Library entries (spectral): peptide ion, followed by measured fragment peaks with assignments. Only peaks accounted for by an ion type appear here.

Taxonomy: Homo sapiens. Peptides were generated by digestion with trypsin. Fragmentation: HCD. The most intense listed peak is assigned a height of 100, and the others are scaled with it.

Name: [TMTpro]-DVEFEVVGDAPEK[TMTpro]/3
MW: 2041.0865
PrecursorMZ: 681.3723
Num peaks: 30
120.081 48 F immonium
157.097 2 int VG
171.149 4 int VV-CO
199.107 7 int PE-CO
199.144 3 int VV
227.102 5 int PE
272.124 11 int VGD
277.118 13 int EF
305.216 5 tag ion
339.212 29 y3^2
420.243 10 b1
451.322 32 y1
519.312 11 b2
562.354 3 y2-H2O
580.364 24 y2
620.359 4 a3
648.354 67 b3
677.417 71 y3
748.453 10 y4
767.428 5 a4
795.422 39 b4
863.482 4 y5
896.469 9 a5
906.453 3 b5-H2O
920.502 12 y6
924.464 100 b5
995.543 4 a6
1019.567 2 y7
1023.532 28 b6
1294.650 3 b9
Posterior probability: 99%